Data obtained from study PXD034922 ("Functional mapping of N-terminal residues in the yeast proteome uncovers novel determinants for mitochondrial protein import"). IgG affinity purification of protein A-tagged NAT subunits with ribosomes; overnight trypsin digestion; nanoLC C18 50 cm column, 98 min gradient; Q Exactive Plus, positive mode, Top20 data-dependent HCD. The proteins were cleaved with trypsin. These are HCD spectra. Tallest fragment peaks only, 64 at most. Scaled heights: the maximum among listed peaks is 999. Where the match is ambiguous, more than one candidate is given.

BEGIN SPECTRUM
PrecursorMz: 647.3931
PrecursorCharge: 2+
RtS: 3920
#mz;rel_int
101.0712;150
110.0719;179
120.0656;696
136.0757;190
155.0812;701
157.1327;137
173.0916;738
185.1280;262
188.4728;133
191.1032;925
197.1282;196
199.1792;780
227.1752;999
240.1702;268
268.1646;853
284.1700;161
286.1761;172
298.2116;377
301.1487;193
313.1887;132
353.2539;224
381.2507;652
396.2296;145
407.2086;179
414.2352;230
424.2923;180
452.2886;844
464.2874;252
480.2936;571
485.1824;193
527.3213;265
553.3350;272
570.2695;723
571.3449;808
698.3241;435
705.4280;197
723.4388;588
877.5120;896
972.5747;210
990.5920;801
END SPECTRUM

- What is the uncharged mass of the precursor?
  The m/z less the proton mass (1.00728), all multiplied by 2, is 1292.772 Da.

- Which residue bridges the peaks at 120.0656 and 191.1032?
  Observed 71.0376, residue mass 71.0371, matched to alanine (A).

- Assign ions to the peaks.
  120.07 -> y_1 +T, 191.10 -> y_2 +A, 571.34 -> y_6, 227.18 -> b_2 +IL, 298.21 -> b_3 +A, 527.32 -> b_5 +QT, 723.44 -> b_7 +PV, 877.51 -> b_9 +PG, 990.59 -> b_10 +L, 173.09 -> y_2-18, 286.18 -> y_3-18, 553.34 -> y_6-18, 705.43 -> b_7-18, 199.18 -> a_2, 155.08 -> PG internal, 157.13 -> LA-28 internal, 185.13 -> LA internal, 197.13 -> PV internal, 268.16 -> PGL internal, 301.15 -> AQT internal, 313.19 -> LAQ internal, 381.25 -> PGLL internal, 414.24 -> LAQT internal, 452.29 -> PGLLA internal, 464.29 -> PVPGL internal, 101.07 -> imm. Q

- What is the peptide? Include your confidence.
    ILAQTPVPGLLAT | almost certain

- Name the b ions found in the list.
  b2, b3, b5, b7, b9 and b10.

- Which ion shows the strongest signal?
  m/z 227.1752 is identified as b_2, representing the first 2 residues (IL), charge 1+.

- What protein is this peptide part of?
  Clustered mitochondria protein 1 (CLU1, Q03690), residues 486 to 498.